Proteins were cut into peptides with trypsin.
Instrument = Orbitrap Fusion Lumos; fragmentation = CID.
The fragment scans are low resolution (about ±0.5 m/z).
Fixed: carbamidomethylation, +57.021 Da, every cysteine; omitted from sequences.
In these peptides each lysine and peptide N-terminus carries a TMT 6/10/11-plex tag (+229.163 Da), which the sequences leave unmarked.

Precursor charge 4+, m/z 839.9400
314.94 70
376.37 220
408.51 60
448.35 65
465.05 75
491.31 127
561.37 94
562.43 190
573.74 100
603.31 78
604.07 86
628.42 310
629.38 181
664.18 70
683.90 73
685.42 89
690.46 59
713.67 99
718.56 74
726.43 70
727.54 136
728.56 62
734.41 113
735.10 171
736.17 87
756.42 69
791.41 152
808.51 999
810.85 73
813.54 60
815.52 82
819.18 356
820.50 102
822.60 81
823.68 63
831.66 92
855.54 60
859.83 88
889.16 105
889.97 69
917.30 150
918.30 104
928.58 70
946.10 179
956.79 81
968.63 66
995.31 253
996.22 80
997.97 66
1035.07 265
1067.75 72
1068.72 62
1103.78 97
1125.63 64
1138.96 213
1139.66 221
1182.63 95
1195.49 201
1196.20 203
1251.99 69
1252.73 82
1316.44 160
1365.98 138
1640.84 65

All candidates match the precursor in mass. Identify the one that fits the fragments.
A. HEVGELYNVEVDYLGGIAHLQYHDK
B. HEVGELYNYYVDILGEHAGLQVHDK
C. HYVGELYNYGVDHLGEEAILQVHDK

C, which is HYVGELYNYGVDHLGEEAILQVHDK. Tally of matched b and y ions: 10 for A, 12 for B and 30 for C.

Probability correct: 0.99
Labelled peaks: 314.94 is y(3)^2+, 376.37 is y(1), 408.51 is b(5)^2+, 465.05 is b(6)^2+, 491.31 is y(2), 573.74 is y(13)^3+, 603.31 is b(8)^2+, 628.42 is y(3), 713.67 is b(10)^2+, 727.54 is y(4), 728.56 is y(4) iso1, 734.41 is y(11)^2+, 756.42 is y(18)^3+, 815.52 is b(5), 820.50 is b(12)^2+, 855.54 is y(5), 859.83 is y(13)^2+, 889.16 is b(13)^2+, 917.30 is y(14)^2+, 928.58 is b(6), 968.63 is y(6), 995.31 is y(16)^2+, 1067.75 is y(17)-H2O^2+, 1138.96 is b(18)^2+, 1195.49 is b(19)^2+, 1251.99 is b(20)^2+